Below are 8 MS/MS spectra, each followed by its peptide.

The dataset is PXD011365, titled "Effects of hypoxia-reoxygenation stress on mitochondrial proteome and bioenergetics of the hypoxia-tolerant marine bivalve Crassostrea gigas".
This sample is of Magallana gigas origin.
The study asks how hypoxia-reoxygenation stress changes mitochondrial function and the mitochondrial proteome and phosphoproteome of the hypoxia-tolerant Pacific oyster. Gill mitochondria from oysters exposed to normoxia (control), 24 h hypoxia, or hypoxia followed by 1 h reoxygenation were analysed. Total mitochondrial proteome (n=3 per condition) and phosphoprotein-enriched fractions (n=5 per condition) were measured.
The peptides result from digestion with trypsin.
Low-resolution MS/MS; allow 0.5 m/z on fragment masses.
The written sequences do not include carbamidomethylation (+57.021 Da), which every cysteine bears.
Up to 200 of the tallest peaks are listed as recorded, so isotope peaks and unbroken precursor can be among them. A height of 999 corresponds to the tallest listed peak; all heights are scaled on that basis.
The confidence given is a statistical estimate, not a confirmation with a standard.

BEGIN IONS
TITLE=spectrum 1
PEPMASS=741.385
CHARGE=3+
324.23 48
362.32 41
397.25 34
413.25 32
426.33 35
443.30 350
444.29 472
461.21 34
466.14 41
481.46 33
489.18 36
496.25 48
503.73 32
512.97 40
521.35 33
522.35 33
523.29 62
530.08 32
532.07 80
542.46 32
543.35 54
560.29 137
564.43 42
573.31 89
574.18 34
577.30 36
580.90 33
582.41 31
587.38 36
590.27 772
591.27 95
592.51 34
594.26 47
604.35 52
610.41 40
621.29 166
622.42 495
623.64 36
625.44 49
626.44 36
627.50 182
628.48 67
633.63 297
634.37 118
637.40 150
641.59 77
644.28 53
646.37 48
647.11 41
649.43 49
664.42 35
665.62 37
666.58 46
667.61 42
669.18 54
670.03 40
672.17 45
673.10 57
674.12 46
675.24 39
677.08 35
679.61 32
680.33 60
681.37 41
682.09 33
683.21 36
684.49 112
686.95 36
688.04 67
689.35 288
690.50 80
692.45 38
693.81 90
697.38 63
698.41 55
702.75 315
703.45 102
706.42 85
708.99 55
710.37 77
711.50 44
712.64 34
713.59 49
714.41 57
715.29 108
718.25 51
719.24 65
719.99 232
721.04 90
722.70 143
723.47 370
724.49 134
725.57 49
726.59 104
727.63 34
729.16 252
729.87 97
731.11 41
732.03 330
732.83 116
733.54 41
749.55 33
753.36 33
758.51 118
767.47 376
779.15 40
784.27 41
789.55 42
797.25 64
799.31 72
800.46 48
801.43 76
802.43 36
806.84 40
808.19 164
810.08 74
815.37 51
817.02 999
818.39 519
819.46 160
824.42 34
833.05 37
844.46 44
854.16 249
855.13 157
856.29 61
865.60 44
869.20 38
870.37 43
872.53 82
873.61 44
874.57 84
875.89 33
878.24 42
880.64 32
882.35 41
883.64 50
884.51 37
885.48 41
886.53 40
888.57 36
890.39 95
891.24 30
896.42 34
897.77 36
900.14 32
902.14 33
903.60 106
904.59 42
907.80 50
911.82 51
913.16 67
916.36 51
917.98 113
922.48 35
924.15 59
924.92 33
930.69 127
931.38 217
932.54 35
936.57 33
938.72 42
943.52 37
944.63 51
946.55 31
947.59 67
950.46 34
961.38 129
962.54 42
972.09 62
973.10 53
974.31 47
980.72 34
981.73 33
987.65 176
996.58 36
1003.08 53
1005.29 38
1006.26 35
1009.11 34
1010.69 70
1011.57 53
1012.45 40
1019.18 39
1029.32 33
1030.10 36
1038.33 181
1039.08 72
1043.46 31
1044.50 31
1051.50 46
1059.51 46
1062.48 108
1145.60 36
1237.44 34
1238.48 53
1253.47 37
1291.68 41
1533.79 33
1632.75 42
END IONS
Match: TFILENTAATTQLEVPM[Oxidation]QAK (confidence 0.99)
Annotated peaks: y5 (590.27), y6 (689.35), y7 (818.39), y8 (931.38), y9 (1059.51), y16^2+ (874.57), y18^2+ (987.65), b5 (604.35), b8 (890.39), b9 (961.38), b10 (1062.48), b12 (1291.68), b14 (1533.79), b14^2+ (767.47), b15 (1632.75), b15^2+ (817.02), b19^2+ (1038.33), y11-18^2+ (622.42), b8-18 (872.53), b12-18^2+ (637.40), b14-18^2+ (758.51), b15-18^2+ (808.19), b11-18^2+ or y5-17 (573.31), b13^2+ or y13^2+ (702.75), y5 M+1 (591.27), y6 M+1 (690.50), b8-18 M+1 (873.61), b8 M+1 (891.24), y8 M+1 (932.54), b9 M+1 (962.54)

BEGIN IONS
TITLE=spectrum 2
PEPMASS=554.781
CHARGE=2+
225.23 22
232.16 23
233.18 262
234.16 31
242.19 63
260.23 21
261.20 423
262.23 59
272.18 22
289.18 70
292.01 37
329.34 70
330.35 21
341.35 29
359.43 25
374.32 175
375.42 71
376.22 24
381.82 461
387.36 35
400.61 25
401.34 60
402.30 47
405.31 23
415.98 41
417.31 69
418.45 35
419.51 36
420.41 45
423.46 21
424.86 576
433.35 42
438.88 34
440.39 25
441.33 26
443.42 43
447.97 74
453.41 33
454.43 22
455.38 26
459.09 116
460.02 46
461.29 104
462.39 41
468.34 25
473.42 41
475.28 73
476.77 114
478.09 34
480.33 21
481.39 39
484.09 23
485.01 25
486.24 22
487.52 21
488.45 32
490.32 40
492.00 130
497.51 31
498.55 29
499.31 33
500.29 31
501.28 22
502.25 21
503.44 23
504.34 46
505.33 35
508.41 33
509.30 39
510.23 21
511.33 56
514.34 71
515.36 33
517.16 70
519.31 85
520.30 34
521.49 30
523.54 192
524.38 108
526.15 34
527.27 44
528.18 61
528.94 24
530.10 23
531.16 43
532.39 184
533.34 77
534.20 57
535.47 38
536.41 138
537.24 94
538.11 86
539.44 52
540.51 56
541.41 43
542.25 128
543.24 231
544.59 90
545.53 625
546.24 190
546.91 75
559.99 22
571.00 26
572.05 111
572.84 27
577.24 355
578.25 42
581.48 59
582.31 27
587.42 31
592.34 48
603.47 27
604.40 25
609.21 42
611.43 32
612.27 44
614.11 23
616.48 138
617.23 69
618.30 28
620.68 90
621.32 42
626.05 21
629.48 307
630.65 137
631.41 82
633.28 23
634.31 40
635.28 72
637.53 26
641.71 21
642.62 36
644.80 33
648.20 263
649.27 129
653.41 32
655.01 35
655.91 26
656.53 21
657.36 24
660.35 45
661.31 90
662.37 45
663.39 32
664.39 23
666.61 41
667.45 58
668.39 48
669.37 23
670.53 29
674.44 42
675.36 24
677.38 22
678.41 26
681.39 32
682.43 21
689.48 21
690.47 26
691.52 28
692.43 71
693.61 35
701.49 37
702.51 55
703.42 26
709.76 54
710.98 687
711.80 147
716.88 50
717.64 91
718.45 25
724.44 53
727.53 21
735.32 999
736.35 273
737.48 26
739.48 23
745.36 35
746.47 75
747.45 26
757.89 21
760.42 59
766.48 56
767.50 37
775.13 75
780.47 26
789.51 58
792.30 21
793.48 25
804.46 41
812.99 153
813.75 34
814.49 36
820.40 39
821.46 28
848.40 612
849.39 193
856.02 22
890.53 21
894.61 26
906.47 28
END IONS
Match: FLISACQGGR (confidence 0.99)
Annotated peaks: y2 (232.16), y5 (577.24), y6 (648.20), y7 (735.32), y8 (848.40), y8^2+ (424.86), b2 (261.20), b3 (374.32), b4 (461.29), b5 (532.39), b7 (820.40), a2 (233.18), precursor-18^2+ (545.53), b4 M+1 (462.39), b5 M+1 (533.34), y5 M+1 (578.25), y6 M+1 (649.27), y7 M+1 (736.35), y8 M+1 (849.39)

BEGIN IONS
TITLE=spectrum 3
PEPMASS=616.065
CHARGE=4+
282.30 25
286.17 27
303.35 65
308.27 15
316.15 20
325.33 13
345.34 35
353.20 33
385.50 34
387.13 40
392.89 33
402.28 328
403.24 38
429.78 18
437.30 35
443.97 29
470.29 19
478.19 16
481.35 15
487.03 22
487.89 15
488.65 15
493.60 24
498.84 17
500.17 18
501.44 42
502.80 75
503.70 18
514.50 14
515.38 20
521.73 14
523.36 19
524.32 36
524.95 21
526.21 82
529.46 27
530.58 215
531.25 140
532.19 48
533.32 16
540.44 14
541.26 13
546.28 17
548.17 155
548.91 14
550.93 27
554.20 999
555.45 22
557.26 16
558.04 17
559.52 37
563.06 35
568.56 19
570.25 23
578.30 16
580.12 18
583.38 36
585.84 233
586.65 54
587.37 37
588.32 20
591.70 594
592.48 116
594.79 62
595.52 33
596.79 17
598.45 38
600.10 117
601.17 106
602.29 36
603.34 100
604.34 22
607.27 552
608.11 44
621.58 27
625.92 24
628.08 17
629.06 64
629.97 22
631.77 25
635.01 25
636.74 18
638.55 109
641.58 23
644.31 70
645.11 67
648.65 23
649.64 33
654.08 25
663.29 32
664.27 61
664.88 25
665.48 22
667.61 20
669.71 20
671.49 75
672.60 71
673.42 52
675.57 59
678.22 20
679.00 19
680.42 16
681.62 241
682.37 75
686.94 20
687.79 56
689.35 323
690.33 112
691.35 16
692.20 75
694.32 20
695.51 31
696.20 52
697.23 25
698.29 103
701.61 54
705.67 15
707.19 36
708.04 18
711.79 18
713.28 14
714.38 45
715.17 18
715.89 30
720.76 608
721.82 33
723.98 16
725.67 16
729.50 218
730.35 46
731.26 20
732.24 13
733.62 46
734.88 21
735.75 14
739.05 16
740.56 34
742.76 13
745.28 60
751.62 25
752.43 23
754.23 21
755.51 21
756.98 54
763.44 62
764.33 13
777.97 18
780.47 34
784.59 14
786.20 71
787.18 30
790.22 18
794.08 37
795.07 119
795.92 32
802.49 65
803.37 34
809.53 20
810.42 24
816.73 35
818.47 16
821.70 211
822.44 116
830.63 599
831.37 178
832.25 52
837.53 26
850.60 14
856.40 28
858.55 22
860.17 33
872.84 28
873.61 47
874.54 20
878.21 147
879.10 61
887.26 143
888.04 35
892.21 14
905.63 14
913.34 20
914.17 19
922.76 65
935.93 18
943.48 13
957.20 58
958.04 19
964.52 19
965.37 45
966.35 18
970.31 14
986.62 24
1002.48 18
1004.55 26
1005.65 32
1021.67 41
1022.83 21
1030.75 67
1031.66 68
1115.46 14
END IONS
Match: QTLPEADKEFNAIMALASEVQR (confidence 0.99)
Annotated peaks: y3 (402.28), y4 (531.25), y6 (689.35), y7 (802.49), y9 (1004.55), b13^2+ (729.50), b14^2+ (795.07), b15^2+ (830.63), b16^2+ (887.26), y11-18^2+ (585.84), b16-18^2+ (878.21), y3 M+1 (403.24), y4 M+1 (532.19), y6 M+1 (690.33), y7 M+1 (803.37)

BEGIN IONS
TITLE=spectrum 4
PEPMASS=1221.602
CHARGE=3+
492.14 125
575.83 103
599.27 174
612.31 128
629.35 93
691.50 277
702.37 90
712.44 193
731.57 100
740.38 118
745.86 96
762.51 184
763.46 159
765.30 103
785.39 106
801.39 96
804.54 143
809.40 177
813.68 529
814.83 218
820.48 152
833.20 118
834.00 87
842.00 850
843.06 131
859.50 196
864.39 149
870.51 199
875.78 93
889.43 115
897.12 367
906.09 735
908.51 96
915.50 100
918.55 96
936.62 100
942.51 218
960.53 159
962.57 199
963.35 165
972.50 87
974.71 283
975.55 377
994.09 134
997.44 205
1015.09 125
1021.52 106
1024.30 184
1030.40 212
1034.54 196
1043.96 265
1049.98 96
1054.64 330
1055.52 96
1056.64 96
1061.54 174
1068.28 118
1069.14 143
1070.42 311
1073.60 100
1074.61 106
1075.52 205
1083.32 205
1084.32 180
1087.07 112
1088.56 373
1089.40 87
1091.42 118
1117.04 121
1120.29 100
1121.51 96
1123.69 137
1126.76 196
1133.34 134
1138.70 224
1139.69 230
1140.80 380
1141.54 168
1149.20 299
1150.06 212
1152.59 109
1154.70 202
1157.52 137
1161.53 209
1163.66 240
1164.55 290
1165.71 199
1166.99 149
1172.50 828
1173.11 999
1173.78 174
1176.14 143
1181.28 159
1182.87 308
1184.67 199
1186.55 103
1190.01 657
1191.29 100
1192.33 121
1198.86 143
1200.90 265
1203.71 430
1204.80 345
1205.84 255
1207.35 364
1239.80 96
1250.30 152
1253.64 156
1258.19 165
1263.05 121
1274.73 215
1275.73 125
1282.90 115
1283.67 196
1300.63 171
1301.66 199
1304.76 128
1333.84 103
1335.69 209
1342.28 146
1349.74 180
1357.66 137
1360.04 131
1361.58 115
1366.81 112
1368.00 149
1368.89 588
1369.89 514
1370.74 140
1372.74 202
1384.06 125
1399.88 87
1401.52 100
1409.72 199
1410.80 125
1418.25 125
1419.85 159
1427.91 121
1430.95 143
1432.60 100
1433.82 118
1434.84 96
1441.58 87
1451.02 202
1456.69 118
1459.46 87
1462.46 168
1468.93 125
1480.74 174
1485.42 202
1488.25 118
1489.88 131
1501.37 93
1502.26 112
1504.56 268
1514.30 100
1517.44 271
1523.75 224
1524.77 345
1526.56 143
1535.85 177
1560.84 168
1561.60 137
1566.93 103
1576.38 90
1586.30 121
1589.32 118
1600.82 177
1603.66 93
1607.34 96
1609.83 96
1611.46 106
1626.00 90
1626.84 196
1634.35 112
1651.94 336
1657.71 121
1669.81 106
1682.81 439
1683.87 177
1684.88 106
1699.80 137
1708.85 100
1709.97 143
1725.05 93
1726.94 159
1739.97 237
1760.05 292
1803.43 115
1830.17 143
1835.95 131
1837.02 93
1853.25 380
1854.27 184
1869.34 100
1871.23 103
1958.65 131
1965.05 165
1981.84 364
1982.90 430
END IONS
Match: LQELQGQNDLNIMEIIQGPEVQGNDEQGPINTK (confidence 0.90)
Annotated peaks: y6 (629.35), y11 (1172.50), y12 (1300.63), y15^2+ (813.68), y16 (1682.81), y16^2+ (842.00), y17^2+ (906.09), y18^2+ (962.57), y21^2+ (1149.20), y26^2+ (1433.82), b10 (1139.69), b11 (1253.64), b12 (1366.81), b14 (1626.84), b15 (1739.97), b19^2+ (1068.28), b23^2+ (1274.73), b21-18^2+ (1173.11), y16 M+1 (1683.87)

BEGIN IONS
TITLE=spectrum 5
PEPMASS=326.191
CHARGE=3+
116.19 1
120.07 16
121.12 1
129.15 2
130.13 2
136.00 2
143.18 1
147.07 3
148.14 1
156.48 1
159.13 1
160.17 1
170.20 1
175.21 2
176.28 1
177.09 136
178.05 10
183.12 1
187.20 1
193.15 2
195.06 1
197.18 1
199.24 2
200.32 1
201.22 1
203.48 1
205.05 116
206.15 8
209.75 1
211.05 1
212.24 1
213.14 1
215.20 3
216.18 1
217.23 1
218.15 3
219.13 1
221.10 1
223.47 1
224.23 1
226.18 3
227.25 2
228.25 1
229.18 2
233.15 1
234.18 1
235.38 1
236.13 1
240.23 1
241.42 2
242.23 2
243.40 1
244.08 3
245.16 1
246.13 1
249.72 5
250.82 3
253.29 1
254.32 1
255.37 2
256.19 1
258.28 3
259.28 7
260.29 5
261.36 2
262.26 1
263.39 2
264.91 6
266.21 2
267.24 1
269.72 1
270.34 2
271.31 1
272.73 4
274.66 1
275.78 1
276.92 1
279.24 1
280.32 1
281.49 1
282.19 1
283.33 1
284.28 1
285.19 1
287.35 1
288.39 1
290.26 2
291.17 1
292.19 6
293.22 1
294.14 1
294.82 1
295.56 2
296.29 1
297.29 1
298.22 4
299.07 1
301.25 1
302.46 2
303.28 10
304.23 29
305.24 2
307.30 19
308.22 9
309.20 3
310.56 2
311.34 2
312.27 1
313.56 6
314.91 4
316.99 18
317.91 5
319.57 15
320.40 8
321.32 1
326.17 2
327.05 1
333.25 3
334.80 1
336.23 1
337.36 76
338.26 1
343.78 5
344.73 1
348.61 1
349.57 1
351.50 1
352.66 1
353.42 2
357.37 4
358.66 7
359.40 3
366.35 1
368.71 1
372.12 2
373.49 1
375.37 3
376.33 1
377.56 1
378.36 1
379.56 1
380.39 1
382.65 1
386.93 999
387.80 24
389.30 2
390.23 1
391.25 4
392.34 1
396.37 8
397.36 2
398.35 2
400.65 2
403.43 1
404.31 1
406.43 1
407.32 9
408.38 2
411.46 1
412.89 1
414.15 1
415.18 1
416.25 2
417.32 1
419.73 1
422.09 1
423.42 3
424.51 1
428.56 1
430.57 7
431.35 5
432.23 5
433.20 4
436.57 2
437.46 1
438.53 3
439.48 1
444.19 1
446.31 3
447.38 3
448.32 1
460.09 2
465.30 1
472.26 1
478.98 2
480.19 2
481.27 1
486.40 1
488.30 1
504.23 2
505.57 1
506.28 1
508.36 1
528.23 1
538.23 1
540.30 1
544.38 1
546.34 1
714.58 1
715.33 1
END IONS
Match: GFVEQLKR (confidence 0.90)
Annotated peaks: y5^2+ (337.36), y6^2+ (386.93), b2 (205.05), b3 (304.23), a2 (177.09)

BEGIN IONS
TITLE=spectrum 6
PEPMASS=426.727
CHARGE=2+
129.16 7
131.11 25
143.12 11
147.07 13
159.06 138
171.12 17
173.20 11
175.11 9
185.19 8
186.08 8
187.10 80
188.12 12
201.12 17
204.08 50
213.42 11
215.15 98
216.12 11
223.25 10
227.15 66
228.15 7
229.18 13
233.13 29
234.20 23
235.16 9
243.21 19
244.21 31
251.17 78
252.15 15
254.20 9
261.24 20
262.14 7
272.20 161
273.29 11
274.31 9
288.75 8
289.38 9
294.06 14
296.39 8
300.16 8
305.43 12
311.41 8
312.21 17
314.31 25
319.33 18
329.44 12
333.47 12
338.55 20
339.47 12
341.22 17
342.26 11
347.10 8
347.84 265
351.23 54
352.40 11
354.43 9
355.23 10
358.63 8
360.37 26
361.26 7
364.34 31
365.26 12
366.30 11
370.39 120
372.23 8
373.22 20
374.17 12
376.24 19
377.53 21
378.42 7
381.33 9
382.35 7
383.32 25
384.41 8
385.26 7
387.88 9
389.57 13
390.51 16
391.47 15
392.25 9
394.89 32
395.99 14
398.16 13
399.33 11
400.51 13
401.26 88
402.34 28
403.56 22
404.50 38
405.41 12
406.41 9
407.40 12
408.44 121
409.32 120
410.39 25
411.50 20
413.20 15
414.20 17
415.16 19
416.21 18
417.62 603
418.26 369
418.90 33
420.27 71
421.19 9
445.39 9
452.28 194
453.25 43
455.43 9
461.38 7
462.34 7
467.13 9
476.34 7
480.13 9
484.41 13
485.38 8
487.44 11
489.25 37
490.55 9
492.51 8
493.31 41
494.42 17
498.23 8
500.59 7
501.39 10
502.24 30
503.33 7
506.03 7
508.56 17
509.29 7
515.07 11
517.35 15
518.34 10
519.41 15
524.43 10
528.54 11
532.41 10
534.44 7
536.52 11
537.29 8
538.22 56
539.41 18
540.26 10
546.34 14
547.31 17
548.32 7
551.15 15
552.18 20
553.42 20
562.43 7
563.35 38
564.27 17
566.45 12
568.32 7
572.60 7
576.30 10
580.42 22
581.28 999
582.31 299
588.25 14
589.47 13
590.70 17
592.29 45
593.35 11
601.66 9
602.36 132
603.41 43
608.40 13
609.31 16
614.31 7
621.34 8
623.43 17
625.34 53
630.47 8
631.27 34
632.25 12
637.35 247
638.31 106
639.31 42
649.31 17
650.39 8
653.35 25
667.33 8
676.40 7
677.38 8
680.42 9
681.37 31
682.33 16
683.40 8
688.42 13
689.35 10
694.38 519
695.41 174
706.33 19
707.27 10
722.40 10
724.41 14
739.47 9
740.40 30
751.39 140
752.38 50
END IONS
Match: TGIETFGK (confidence 0.99)
Annotated peaks: y2 (204.08), y3 (351.23), y4 (452.28), y5 (581.28), y6 (694.38), y6^2+ (347.84), y7 (751.39), b2 (159.06), b3 (272.20), b4 (401.26), b5 (502.24), y2-17 (187.10), y5-18 (563.35), b6-18 (631.27), a2 (131.11), a3 (244.21), precursor-18^2+ (417.62), y3 M+1 (352.40), b4 M+1 (402.34), y4 M+1 (453.25), b5 M+1 (503.33), y5-18 M+1 (564.27), y5 M+1 (582.31), b6-18 M+1 (632.25), y6 M+1 (695.41), y7 M+1 (752.38)

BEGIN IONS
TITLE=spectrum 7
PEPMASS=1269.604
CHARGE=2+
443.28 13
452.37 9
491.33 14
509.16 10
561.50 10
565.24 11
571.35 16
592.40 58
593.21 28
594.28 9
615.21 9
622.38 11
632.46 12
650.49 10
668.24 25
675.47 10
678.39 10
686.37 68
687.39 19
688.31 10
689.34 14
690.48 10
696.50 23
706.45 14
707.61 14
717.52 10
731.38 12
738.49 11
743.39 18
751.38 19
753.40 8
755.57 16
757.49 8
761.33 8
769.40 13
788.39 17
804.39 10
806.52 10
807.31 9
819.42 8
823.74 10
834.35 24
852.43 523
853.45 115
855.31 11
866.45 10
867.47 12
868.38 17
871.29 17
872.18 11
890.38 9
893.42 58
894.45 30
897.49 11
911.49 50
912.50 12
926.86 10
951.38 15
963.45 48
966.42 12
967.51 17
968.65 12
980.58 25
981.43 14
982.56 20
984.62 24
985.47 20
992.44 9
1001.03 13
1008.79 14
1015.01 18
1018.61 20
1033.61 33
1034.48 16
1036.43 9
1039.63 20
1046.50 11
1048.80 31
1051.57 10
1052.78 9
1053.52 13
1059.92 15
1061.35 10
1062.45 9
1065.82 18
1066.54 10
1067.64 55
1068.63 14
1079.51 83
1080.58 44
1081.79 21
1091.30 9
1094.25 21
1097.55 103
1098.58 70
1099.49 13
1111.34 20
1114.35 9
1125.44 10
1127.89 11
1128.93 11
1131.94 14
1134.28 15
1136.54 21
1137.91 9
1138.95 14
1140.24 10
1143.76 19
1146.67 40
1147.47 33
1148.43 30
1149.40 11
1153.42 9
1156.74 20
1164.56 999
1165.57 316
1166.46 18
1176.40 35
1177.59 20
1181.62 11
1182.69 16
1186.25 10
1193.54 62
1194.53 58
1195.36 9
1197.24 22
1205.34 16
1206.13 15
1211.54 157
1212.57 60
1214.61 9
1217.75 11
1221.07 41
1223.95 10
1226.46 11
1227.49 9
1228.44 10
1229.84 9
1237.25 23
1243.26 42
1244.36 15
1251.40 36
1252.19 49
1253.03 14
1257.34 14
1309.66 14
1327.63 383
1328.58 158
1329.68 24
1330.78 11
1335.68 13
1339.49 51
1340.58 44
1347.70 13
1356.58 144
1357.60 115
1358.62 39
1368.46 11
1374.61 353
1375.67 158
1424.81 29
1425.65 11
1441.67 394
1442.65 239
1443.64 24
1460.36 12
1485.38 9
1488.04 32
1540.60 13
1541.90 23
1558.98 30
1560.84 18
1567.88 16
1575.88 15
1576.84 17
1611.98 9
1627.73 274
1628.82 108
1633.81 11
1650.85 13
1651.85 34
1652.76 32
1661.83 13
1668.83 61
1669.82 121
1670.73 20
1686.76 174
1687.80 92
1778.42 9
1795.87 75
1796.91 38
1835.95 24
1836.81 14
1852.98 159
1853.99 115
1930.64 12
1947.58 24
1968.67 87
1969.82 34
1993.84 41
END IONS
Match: IIDTQDGPAWNYPSQPYTCAIK (confidence 0.99)
Annotated peaks: y5 (592.40), y7 (852.43), y8 (980.58), y9 (1067.64), y10 (1164.56), y11 (1327.63), y12 (1441.67), y13 (1627.73), y15 (1795.87), y16 (1852.98), y17^2+ (984.62), b6 (686.37), b9 (911.49), b10 (1097.55), b11 (1211.54), b12 (1374.61), b15 (1686.76), y7-18 (834.35), y8-17 (963.45), b6-18 (668.24), b9-18 (893.42), b10-18 (1079.51), b11-18 (1193.54), b12-18 (1356.58), b15-18 (1668.83), b15-17 (1669.82), y5 M+1 (593.21), b6 M+1 (687.39), y7 M+1 (853.45), b9 M+1 (912.50), y8 M+1 (981.43), y9 M+1 (1068.63), b10 M+1 (1098.58), y10 M+1 (1165.57), b11 M+1 (1212.57), y11 M+1 (1328.58), b12 M+1 (1375.67), y12 M+1 (1442.65), y13 M+1 (1628.82), b15-17 M+1 (1670.73), b15 M+1 (1687.80), y15 M+1 (1796.91), y16 M+1 (1853.99)

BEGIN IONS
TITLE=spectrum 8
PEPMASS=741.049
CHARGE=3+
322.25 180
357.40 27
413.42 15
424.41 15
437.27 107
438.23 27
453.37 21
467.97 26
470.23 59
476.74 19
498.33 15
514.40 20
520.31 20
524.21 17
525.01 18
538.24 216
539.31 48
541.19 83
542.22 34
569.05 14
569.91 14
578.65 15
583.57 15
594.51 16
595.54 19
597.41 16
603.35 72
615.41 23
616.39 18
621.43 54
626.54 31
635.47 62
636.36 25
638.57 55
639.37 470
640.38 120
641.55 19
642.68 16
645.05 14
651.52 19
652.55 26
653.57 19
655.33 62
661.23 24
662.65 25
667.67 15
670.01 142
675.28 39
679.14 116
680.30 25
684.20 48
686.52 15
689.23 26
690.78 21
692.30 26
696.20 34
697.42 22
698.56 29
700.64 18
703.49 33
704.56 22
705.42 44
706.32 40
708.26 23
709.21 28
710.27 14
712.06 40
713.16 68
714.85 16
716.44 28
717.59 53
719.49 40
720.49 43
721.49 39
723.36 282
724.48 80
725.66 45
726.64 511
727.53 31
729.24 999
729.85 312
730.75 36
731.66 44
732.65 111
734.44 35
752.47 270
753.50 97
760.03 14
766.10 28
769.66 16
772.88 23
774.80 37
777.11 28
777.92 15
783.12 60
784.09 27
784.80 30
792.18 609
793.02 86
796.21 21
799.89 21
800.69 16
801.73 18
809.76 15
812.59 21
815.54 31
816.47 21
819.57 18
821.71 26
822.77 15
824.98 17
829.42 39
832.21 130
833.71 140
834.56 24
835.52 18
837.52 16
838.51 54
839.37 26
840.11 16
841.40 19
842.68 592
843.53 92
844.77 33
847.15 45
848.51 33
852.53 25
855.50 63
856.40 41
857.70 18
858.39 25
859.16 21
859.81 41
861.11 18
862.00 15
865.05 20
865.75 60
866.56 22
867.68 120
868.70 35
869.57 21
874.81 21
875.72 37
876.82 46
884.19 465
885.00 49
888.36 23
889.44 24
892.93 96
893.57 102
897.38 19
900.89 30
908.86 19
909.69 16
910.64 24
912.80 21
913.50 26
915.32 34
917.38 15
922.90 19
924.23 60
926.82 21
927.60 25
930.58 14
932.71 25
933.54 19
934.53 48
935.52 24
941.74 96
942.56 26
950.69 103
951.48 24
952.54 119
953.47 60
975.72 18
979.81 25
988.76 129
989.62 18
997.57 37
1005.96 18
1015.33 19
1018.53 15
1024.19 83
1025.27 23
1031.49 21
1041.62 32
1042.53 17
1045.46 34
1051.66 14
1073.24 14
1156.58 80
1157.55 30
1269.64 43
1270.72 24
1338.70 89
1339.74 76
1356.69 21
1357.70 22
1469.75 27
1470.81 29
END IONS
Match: LNELANSIADDISLLTTDFR (confidence 0.99)
Annotated peaks: y2 (322.25), y3 (437.27), y4 (538.24), y5 (639.37), y6 (752.47), y8 (952.54), b4 (470.23), b6 (655.33), b8 (855.50), b10 (1041.62), b11 (1156.58), b12 (1269.64), b13 (1356.69), b13^2+ (679.14), b14 (1469.75), b15^2+ (792.18), b16^2+ (842.68), b17^2+ (892.93), b18^2+ (950.69), b19^2+ (1024.19), y4-18 (520.31), y8-18 (934.53), y15-18^2+ (832.21), y16-18^2+ (867.68), y18-18^2+ (988.76), b8-17 (838.51), b13-18 (1338.70), b13-18^2+ (670.01), b14-18^2+ (726.64), b16-18^2+ (833.71), b17-18^2+ (884.19), b18-18^2+ (941.74), y3 M+1 (438.23), y4 M+1 (539.31), y5 M+1 (640.38), y6 M+1 (753.50), b8-17 M+1 (839.37), b8 M+1 (856.40), y8 M+1 (953.47), b10 M+1 (1042.53), b11 M+1 (1157.55), b12 M+1 (1270.72), b13 M+1 (1357.70), b14 M+1 (1470.81)